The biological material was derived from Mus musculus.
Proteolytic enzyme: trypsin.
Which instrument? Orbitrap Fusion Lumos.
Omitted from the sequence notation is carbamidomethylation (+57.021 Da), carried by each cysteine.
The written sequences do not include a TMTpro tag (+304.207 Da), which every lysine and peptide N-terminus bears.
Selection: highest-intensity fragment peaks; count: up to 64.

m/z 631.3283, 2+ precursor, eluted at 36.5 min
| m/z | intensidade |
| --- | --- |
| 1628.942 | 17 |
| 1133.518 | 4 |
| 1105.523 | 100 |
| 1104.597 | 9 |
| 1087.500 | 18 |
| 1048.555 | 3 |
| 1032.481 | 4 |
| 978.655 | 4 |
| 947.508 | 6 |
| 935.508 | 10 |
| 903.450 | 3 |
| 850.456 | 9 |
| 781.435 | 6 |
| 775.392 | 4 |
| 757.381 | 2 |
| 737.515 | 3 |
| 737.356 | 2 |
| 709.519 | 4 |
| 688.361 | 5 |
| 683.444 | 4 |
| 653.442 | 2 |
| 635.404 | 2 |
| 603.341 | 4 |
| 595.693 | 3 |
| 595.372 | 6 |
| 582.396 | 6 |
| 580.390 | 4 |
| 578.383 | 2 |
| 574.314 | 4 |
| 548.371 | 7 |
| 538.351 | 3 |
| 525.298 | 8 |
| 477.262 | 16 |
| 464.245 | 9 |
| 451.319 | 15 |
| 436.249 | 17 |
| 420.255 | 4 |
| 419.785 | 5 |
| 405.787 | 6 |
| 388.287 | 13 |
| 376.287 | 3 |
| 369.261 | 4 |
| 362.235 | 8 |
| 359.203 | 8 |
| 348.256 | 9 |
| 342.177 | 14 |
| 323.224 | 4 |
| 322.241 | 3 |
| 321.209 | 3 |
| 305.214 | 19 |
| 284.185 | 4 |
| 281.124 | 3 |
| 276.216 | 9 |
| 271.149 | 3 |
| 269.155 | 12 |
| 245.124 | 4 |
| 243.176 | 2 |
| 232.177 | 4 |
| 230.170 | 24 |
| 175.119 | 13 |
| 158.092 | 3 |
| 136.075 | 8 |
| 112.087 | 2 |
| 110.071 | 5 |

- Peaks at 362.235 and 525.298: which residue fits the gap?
  The interval measures 163.063 and matches tyrosine (Y), residue mass 163.063.

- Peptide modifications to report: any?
  Negative.

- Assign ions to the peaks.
  175.12 [y1 +R], 359.20 [y3 +PS], 737.36 [y6 +YSQ], 362.24 [b1 +G], 525.30 [b2 +Y], 688.36 [b3 +Y], 775.39 [b4 +S], 903.45 [b5 +Q], 158.09 [y1-17], 245.12 [y2-17], 342.18 [y3-17], 757.38 [b4-18], 112.09 [imm(R-17)], 136.08 [imm(Y)], 305.21 [intact tag]

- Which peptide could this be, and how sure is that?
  {"GYYSQPSR": "99%"}